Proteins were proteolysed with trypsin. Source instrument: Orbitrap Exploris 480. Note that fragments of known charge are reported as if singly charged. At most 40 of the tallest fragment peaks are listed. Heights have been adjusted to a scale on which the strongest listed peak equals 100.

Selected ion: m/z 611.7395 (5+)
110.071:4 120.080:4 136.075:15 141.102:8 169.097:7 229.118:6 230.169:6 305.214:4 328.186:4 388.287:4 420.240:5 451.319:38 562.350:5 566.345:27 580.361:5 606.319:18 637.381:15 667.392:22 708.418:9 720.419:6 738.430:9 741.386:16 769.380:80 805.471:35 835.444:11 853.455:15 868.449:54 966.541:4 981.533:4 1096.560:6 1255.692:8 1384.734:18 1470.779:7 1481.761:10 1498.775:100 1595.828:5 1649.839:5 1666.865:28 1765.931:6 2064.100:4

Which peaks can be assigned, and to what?
  451.319 y1
  580.361 y2
  637.381 y3
  708.418 y4
  805.471 y5
  562.350 b3
  1255.692 b10
  1384.734 b11
  1498.775 b12
  1595.828 b13
  1666.865 b14
  1765.931 b15
  2064.100 b18
  1481.761 b12-NH3
  1649.839 b14-NH3
  1470.779 a12
  141.102 int PA-CO
  169.097 int PA
  110.071 imm(H)
  305.214 whole tag

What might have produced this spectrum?
(tmtpro)-GVTILTHGGDENPAVANISVPAGEK(tmtpro) (confidence 99%)

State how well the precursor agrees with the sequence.
By calculation the m/z is 611.7401, which means an error of -1.0 ppm.

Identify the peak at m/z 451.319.
That's y1 at m/z 451.319, in other words the last residue (K), charge 1+.